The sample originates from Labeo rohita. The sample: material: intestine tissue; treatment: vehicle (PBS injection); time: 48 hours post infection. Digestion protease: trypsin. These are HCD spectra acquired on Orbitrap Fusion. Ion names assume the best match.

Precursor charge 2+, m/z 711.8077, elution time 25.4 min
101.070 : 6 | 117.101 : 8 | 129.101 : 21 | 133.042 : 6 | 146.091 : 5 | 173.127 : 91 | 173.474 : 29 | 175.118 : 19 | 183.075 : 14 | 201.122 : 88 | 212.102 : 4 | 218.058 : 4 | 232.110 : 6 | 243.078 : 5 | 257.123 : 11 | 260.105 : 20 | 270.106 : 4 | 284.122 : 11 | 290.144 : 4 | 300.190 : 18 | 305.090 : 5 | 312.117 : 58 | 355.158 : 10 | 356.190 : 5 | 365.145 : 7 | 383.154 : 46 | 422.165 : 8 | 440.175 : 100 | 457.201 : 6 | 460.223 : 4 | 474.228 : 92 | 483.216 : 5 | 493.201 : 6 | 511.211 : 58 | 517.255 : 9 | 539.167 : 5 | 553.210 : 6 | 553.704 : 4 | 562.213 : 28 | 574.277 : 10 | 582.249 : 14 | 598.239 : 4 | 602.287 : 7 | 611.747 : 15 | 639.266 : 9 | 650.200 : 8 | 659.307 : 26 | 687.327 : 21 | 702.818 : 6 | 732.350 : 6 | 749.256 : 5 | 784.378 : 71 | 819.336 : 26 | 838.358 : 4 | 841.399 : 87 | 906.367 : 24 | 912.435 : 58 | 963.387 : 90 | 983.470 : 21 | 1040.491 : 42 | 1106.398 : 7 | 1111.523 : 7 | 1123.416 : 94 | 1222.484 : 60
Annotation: 175.118 = y1; 290.144 = y2; 474.228 = y4; 602.287 = y5; 659.307 = y6; 819.336 = y7; 906.367 = y8; 963.387 = y9; 1123.416 = y10; 562.213 = y10++; 1222.484 = y11; 611.747 = y11++; 201.122 = b2; 300.190 = b3; 460.223 = b4; 457.201 = y4-NH3; 1106.398 = y10-NH3; 553.210 = y10-H2O++; 553.704 = y10-NH3++; 173.127 = a2; 218.058 = int(C(cam)G); 232.110 = int(VC(cam)-CO); 260.105 = int(VC(cam)); 305.090 = int(C(cam)GS); 101.070 = immonium Q; 133.042 = immonium C(cam)
Proposed peptide: TVVC(cam)GSC(cam)GQPSDR (99%)
Monoisotopic mass: 1421.6027 Da
Intensity explained: 49%
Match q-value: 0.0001
Organism: Labeo rohita
Observed mass: 1421.601 Da
Order not fixed by the main ion series: T1-V2, P10-S11